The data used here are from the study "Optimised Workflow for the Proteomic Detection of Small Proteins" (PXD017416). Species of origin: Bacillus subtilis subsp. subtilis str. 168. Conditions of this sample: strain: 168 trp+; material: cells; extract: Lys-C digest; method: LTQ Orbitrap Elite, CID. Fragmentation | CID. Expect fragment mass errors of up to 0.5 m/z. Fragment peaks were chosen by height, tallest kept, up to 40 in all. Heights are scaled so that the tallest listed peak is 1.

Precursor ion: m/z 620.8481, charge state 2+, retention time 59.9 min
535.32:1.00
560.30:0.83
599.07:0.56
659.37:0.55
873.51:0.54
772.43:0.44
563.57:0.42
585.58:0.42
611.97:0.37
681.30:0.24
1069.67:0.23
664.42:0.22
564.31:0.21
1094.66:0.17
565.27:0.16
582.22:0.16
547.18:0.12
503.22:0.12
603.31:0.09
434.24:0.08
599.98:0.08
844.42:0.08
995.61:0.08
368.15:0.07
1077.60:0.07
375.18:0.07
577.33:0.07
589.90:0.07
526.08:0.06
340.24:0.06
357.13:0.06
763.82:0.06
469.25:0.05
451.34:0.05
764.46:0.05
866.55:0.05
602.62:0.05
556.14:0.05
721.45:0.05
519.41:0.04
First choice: [+57.0215]-GGPVTLVGQEVK (confidence 0.75)
Measured neutral mass: 1239.682 Da
Identified fragments:
- 340.24: a4+
- 357.13: y3-H2O+
- 368.15: b4+
- 375.18: y3+
- 451.34: b5-H2O+
- 469.25: b5+
- 503.22: y4+
- 535.32: y10++
- 560.30: y5+
- 564.31: b6-H2O+
- 582.22: b6+
- 611.97: precursor-H2O++
- 659.37: y6+
- 681.30: b7+
- 772.43: y7+
- 866.55: b9+
- 873.51: y8+
- 995.61: b10+
- 1069.67: y10+
- 1077.60: b11-NH3+
- 1094.66: b11+